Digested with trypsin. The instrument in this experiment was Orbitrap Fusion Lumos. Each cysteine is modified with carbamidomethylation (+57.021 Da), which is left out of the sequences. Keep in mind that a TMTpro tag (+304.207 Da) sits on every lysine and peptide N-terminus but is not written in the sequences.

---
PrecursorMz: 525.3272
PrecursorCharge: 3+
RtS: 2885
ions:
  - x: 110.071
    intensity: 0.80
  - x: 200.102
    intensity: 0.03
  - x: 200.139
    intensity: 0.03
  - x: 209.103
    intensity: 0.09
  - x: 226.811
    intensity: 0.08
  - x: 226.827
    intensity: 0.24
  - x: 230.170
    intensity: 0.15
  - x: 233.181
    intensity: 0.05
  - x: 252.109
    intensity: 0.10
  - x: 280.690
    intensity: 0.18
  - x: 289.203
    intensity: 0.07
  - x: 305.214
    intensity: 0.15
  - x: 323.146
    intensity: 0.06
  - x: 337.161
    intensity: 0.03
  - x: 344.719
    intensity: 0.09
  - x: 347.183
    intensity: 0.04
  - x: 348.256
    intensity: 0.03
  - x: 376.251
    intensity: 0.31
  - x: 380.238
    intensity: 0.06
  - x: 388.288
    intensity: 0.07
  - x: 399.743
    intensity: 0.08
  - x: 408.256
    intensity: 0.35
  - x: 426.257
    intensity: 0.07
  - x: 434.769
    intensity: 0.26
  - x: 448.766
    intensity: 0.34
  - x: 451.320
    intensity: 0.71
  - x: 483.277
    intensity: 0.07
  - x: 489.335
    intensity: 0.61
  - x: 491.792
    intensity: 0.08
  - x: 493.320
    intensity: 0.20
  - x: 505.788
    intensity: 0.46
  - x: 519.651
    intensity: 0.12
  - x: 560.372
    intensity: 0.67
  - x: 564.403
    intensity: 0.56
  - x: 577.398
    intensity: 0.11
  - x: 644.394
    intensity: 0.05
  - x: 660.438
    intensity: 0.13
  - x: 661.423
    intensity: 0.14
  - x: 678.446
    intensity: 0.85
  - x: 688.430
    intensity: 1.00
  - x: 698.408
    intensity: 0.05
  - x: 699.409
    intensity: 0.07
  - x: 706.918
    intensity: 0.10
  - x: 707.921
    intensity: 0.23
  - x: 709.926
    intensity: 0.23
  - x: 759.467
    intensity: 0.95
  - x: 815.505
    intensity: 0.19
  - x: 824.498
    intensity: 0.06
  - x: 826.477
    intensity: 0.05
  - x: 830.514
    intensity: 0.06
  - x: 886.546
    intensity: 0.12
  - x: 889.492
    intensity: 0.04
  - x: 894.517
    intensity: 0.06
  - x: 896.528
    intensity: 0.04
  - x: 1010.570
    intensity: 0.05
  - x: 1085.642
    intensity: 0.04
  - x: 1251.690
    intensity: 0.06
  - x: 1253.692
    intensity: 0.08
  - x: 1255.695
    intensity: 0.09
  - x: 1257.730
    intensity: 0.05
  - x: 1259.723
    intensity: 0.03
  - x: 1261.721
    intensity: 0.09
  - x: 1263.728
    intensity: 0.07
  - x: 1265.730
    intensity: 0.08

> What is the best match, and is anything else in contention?
- ALAQAHNLK (very high, 99%)

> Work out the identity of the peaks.
H immonium = 110.071 | internal-AQ = 200.102 | internal-AH = 209.103 | internal-HN = 252.109 | intact tag = 305.214 | internal-AHN = 323.146 | internal-QAH = 337.161 | a1+ = 348.256 | b1+ = 376.251 | y4-NH3++ = 399.743 | y4++ = 408.256 | b6++ = 448.766 | y1+ = 451.320 | b2+ = 489.335 | b7++ = 505.788 | p-NH3+++ = 519.651 | b3+ = 560.372 | y2+ = 564.403 | y3-H2O+ = 660.438 | y3-NH3+ = 661.423 | y3+ = 678.446 | b4+ = 688.430 | b5+ = 759.467 | y4+ = 815.505 | y5+ = 886.546 | b6+ = 896.528 | b7+ = 1010.570 | y7+ = 1085.642